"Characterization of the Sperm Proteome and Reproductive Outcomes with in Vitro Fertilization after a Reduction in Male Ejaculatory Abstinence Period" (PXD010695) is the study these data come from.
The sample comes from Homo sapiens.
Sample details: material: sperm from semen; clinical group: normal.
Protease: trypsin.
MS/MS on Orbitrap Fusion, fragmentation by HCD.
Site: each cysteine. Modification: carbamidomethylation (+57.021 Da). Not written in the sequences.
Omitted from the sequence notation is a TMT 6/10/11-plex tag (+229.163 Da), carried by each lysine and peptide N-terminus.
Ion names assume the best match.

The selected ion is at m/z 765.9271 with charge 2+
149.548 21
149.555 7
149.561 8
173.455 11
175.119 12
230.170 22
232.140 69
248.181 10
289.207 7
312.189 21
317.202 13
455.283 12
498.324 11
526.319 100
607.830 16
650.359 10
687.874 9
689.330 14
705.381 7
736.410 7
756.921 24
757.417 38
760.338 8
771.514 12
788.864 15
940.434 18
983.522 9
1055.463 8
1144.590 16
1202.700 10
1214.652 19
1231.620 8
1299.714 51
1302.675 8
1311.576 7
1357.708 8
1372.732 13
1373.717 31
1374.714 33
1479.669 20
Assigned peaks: 175.119: y1, 230.170: cleaved tag, 232.140: y2, 289.207: a1, 317.202: b1, 607.830: y9^2, 650.359: b8^2, 756.921: prec-H2O^2, 757.417: prec-NH3^2, 760.338: y7, 771.514: b3, 1214.652: y9, 1299.714: b8
Shortlist:
1) SPKPVCGN[Deamidated]GR: tentative, 55%
2) something unlisted: tentative, 45%